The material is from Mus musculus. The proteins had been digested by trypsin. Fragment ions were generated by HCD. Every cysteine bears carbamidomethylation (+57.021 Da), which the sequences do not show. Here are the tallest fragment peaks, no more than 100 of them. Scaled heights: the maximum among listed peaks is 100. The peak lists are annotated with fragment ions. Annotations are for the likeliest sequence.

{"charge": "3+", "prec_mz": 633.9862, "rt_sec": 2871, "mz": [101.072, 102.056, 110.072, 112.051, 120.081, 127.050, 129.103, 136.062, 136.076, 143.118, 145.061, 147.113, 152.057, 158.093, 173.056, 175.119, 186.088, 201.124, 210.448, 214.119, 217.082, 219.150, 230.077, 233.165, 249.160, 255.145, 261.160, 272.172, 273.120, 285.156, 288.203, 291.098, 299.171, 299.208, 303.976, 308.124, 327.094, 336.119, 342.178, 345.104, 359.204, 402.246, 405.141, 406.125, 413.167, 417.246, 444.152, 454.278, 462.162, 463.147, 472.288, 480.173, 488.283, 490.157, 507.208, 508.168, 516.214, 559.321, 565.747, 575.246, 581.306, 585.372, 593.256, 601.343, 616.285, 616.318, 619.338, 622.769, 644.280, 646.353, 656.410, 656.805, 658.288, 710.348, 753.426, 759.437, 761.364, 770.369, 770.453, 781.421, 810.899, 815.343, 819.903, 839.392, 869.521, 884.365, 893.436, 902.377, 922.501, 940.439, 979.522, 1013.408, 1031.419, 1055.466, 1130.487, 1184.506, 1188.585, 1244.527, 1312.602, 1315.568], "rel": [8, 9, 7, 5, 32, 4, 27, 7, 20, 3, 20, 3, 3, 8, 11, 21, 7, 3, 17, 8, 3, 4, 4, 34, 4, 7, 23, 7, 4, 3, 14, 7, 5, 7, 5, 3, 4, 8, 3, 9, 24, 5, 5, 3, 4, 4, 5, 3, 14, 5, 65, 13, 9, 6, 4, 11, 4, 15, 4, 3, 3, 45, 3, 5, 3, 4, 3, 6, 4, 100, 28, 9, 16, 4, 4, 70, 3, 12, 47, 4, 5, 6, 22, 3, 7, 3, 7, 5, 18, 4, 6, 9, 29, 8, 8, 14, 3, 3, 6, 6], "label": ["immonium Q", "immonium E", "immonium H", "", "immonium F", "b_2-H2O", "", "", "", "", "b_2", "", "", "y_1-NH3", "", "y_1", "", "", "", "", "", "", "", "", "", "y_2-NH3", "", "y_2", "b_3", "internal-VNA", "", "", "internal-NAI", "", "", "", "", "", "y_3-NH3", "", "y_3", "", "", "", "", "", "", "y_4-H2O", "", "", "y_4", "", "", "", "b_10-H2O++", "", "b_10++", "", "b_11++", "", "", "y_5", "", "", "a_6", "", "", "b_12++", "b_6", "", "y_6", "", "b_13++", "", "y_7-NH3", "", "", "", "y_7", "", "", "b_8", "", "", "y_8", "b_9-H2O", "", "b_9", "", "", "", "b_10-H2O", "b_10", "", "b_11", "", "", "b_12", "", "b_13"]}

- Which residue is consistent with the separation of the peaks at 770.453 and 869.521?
  That is a gap of 99.068, so it matches valine (V) (residue mass 99.068).

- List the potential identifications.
  - SGQSFHGNSEVNAILSPR	secure, 99%

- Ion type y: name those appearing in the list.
  y1, y2, y3, y4, y5, y6, y7 and y8.

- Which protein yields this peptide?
  Pumilio homolog 2 (Pum2, Q80U58), residues 67 to 84.

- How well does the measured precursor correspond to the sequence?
  Referenced to the computed m/z of 633.9818, the error is +7.0 ppm.

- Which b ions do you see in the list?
  b2, b3, b6, b8, b9, b10, b11, b12 and b13.